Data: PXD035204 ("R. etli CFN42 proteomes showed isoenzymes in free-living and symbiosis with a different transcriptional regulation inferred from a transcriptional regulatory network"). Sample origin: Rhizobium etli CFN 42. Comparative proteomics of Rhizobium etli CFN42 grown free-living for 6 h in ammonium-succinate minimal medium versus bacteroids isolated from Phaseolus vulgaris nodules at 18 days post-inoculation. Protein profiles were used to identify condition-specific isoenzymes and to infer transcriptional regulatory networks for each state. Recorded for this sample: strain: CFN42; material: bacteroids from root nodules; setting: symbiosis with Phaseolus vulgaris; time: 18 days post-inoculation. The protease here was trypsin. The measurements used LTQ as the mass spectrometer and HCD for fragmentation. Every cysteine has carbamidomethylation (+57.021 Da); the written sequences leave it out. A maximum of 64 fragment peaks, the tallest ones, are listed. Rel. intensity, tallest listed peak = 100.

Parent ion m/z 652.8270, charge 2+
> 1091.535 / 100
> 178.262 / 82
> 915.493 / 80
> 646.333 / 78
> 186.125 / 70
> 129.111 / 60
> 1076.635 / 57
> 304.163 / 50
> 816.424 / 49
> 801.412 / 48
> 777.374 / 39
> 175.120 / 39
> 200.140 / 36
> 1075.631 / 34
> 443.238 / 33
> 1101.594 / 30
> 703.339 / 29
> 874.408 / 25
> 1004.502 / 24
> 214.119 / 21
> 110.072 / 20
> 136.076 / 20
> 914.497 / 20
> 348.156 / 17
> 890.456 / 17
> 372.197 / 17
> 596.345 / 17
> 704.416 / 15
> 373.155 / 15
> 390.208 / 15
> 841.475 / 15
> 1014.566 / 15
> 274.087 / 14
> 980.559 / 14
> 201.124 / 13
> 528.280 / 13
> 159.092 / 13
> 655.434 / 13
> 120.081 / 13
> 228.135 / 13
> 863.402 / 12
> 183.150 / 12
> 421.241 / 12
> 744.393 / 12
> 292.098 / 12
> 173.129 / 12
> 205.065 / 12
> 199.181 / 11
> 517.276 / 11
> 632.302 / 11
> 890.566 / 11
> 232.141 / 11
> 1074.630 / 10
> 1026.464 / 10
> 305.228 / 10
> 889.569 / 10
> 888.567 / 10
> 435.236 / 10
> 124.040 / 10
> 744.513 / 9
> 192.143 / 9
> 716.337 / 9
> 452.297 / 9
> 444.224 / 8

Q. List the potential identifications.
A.
* NVSNLMPNPYR | high

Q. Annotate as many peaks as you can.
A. y(1) (175.120) | y(3) (435.236) | y(5) (646.333) | y(6) (777.374) | y(7) (890.456) | y(8) (1004.502) | y(9) (1091.535) | b(2) (214.119) | b(5) (528.280) | a(2) (186.125) | imm(Y) (136.076)
Likely interfering peptide: GM[Oxidation]SVVIADLGGDR (2+, m/z 653.33): b(2) (205.065) | b(3) (292.098) | y(5) (517.276) | y(6) (632.302) | y(7) (703.339) | y(8) (816.424) | y(9) (915.493) | y(10) (1014.566) | y(11) (1101.594)